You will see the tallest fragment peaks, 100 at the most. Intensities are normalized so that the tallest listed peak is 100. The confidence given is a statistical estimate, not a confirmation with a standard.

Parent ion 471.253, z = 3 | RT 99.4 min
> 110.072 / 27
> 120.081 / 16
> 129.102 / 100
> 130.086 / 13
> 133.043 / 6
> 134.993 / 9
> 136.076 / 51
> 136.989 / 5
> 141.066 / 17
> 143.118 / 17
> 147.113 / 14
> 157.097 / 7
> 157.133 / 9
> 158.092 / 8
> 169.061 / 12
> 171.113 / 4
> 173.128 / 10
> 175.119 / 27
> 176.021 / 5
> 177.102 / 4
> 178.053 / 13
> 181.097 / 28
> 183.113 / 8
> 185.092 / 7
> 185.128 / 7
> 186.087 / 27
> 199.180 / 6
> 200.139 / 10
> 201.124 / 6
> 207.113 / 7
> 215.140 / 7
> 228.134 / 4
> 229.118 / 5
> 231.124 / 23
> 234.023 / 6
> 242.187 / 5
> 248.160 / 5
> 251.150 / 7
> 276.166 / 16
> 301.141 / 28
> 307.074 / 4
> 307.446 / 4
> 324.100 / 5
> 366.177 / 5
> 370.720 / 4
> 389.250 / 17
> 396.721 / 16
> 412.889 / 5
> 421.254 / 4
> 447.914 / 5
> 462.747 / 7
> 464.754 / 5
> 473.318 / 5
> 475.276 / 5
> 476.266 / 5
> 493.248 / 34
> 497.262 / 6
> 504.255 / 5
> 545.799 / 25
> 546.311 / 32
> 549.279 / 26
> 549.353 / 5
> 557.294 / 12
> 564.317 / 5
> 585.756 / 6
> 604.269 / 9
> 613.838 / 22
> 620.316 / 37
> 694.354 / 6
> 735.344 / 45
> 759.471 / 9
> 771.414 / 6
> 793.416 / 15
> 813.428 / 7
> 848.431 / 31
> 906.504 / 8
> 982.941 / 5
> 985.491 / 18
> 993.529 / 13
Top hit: ANIKHLDAC(+57.02)ITR [0.99]
Modifications: carbamidomethylation on C9
Molecular formula: C59H102N20O18S
Share of listed intensity explained: 40%
Backbone bonds with an ion: 10 of 11
From protein: PTS system glucose-specific EIICBA component (ptsG, Q99X32)
Species: Staphylococcus aureus
Measured neutral mass: 1410.737 Da
Order not fixed by the main ion series: A1-N2
Assigned peaks: 175.119 y1; 276.166 y2; 389.250 y3; 549.279 y4; 620.316 y5; 735.344 y6; 848.431 y7; 985.491 y8; 493.248 y8(2+); 557.294 y9(2+); 613.838 y10(2+); 186.087 b2; 564.317 b5; 396.721 b7(2+); 169.061 b2-NH3; 546.311 b5-H2O; 158.092 a2; 366.177 internal HLD; 110.072 imm(H); 133.043 imm(C(cam))

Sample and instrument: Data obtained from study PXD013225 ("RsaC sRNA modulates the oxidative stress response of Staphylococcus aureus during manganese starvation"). The sample was obtained from Staphylococcus aureus. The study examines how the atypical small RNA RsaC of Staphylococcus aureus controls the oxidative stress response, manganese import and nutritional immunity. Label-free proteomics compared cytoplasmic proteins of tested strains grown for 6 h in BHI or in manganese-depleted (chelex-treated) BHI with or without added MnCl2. Recorded for this sample: material: cytoplasmic proteins; method: label-free nanoLC-MS/MS. The proteins had been digested by trypsin.